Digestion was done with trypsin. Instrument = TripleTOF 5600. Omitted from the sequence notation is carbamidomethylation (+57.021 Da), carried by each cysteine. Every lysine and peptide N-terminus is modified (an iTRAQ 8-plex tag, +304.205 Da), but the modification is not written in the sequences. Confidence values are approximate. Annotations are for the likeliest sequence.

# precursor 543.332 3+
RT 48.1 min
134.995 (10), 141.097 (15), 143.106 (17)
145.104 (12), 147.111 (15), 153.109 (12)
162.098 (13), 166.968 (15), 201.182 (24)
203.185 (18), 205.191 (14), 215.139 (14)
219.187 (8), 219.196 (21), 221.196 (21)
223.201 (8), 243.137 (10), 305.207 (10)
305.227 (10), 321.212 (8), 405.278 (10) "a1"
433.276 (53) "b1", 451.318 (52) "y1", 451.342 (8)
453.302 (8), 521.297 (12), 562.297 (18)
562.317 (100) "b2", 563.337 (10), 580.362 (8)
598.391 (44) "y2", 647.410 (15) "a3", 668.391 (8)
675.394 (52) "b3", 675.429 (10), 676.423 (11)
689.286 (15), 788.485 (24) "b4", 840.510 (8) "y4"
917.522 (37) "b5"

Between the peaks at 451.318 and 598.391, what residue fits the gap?
Delta = 147.073; match: phenylalanine (F) (residue mass 147.068).

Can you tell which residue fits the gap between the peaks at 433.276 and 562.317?
They sit 129.041 apart, and that matches glutamate (E) (residue mass 129.043).

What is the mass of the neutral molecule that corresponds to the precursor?
The value is 1626.974 Da, the product of (m/z − 1.00728) and 3.

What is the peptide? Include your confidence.
QELLELFK
Posterior probability: 0.99

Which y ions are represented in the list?
y1, y2 and y4.

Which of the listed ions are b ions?
b1, b2, b3, b4 and b5.

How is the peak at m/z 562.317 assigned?
The signal at m/z 562.317 corresponds to b2, namely the first 2 residues (QE), charge 1+.